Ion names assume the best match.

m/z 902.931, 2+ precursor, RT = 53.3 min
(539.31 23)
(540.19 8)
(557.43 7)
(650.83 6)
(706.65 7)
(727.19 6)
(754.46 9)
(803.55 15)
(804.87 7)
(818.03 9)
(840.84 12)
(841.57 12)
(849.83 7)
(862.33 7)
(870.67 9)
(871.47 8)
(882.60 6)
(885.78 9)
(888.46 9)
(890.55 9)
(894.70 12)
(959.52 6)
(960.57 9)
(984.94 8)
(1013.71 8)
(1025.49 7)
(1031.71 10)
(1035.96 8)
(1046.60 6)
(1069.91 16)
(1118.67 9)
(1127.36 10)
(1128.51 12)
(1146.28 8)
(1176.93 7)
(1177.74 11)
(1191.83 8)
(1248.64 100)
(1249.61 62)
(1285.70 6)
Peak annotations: y10 = 1248.64; y14^2 = 818.03; b6 = 557.43; b11 = 1118.67; b6-18 = 539.31; a9 = 888.46; b6-18 M+1 = 540.19; y10 M+1 = 1249.61
Hits:
1. GIEGTVPYVTTDYN[Deamidated]FK | possible
Neutral mass: 1803.847 Da

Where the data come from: The biological material was derived from Homo sapiens. Protein cleavage by trypsin. Fragment spectra were generated by CID and measured on LTQ Orbitrap Velos. The fragment scans are low resolution (about ±0.5 m/z).